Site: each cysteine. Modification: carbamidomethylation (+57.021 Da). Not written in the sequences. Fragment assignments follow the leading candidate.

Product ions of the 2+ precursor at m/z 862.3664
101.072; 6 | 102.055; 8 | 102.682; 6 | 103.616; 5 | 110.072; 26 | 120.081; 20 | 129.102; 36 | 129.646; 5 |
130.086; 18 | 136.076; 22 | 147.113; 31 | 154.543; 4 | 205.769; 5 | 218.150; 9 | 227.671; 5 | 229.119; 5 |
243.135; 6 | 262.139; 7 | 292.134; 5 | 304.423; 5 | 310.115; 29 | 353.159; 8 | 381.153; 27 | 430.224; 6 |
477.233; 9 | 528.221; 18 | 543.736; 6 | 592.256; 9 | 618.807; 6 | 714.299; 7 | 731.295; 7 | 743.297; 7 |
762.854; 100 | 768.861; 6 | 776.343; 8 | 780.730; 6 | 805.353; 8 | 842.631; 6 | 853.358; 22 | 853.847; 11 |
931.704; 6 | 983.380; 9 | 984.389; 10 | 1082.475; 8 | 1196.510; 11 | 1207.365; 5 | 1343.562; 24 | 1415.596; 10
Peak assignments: y1 +K at 147.113, y2 +D at 262.139, y4 +SQ at 477.233, y5 +D at 592.256, y8 +EFD at 983.380, y9 +V at 1082.475, y10 +N at 1196.510, y11 +F at 1343.562, y13++ +HA at 776.343, b3 +N(+0.98)GH at 310.115, b4 +A at 381.153, b5 +F at 528.221, y1-H2O at 129.102, y1-NH3 at 130.086, a4 at 353.159, prec-H2O++ at 853.358, prec-NH3++ at 853.847, internal VE at 229.119, imm(Q) at 101.072, imm(E) at 102.055, imm(H) at 110.072, imm(F) at 120.081, y8 13C at 984.389
Assignment: N(+0.98)GHAFNVEFDDSQDK, 0.99
Modifications: deamidation on N1
Elemental formula: C73H102N20O29
Theoretical neutral mass: 1722.7122 Da
Protein's organism: Homo sapiens
Order not shown by the fragments: N1-G2, E8-D10, S12-Q13

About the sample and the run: Taxonomy: Homo sapiens. Conditions of this sample: method: Q Exactive, LC-MS/MS. These are HCD spectra.